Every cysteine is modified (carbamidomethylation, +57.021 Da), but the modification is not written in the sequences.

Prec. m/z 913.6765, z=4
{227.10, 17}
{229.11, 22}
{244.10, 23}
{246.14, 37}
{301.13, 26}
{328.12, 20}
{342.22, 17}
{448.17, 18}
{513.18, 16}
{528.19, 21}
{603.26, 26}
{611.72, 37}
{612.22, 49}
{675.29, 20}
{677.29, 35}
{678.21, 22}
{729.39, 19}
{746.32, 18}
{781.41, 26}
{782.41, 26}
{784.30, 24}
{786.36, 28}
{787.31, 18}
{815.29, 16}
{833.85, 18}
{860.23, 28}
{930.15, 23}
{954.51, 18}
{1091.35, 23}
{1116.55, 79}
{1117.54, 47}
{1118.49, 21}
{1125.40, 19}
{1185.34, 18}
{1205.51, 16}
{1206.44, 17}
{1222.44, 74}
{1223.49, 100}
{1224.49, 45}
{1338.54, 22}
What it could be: {"DQGFNLANSEAGSTIANADLVLIDPGNNYSNDDAR": "90%"}
Modified residues: none
Calculated mass: 3650.6721 Da
Precursor error: +1.3 ppm
Intensity explained: 40%
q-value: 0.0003
Source protein: Hemolysin-type calcium-binding region (Tery_1355, Q116A6)
Position in protein: 529-563
Organism: Trichodesmium erythraeum
Observed mass: 3650.677 Da
Assignments: {"b2-NH3+": 227.10, "y2-NH3+": 229.11, "b2+": 244.10, "y2+": 246.14, "b3+": 301.13, "b4+": 448.17, "y11++": 612.22, "b6+": 675.29, "y6+": 677.29, "b7-NH3+": 729.39, "b7+": 746.32, "y14++": 782.41, "b19-H2O++": 930.15, "y8+": 954.51, "y10+": 1125.40, "y11-NH3+": 1205.51, "y11+": 1222.44}

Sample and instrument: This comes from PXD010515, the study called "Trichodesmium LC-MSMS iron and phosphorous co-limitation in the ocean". Origin (species): Trichodesmium erythraeum IMS101. The sample: strain: IMS101. The peptides come from proteins digested with trypsin. Note that the instrument was Orbitrap Fusion. Low-resolution MS/MS; allow 0.5 m/z on fragment masses.